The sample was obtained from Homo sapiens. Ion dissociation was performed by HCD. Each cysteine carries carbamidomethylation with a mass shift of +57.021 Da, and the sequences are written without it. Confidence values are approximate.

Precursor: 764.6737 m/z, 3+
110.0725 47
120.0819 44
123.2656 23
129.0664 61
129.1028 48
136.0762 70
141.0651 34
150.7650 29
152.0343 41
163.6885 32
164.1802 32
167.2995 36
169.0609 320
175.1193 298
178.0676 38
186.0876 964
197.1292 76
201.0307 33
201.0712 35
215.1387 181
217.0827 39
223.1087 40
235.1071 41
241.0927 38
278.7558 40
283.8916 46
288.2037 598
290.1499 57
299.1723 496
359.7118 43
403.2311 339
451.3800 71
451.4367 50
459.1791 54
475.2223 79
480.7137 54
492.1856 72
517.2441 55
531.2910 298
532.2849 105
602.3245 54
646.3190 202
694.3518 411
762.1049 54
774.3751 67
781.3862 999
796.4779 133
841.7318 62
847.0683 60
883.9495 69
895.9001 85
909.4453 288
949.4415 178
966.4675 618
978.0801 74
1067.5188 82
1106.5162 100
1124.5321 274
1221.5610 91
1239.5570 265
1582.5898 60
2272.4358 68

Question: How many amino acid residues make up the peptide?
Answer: 21 amino acid residues.

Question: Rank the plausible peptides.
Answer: {"GQLMNGSFSMDGTGQSYQDLR": "99%"}

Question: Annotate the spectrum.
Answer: Imm-F at 120.0819, Imm-Y at 136.0762, b2-NH3 at 169.0609, y1 at 175.1193, b2 at 186.0876, internal SF at 235.1071, y2 at 288.2037, b3 at 299.1723, y3 at 403.2311, y8-NH3^2 at 475.2223, y4 at 531.2910, y5 at 694.3518, y6 at 781.3862, y7 at 909.4453, y8-NH3 at 949.4415, y8 at 966.4675, y9 at 1067.5188, y10-H2O at 1106.5162, y10 at 1124.5321, y11-H2O at 1221.5610, y11 at 1239.5570

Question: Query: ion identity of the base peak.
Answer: The signal at m/z 781.3862 corresponds to y6, namely the last 6 residues (SYQDLR), charge 1+.

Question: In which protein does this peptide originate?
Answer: LIM/homeobox protein Lhx4 (LHX4, Q969G2), residues 283 to 303.